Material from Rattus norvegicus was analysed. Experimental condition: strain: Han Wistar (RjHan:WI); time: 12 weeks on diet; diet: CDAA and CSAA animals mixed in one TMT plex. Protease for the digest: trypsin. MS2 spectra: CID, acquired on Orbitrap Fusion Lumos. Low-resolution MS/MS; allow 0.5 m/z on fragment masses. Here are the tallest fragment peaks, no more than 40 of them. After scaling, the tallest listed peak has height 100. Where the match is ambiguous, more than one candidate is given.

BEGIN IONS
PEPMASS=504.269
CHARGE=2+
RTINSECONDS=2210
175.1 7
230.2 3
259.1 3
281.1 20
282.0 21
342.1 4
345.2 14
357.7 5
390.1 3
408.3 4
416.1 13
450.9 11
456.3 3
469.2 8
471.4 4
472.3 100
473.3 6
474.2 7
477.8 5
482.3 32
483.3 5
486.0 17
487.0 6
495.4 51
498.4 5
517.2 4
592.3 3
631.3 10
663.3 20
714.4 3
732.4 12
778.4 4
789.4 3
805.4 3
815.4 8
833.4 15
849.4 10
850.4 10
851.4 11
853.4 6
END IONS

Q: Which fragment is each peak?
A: 175.1 = y1; 592.3 = y5; 663.3 = y6; 345.2 = b1; 416.1 = b2; 517.2 = b3; 631.3 = b4; 732.4 = b5; 833.4 = b6; 259.1 = y2-NH3; 474.2 = y4-NH3; 714.4 = b5-H2O; 815.4 = b6-H2O; 805.4 = a6; 495.4 = parent-H2O++

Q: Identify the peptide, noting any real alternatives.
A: (+229.16)-DATNTTR (almost certain)

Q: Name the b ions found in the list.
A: b1, b2, b3, b4, b5 and b6.

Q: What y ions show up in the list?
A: y1, y5 and y6.

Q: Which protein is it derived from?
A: 6-phosphofructo-2-kinase/fructose-2,6-bisphosphatase 1 (Pfkfb1, P07953), residues 131 to 137; the same sequence is also encoded elsewhere (other genes: 3).

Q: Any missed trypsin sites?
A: Zero.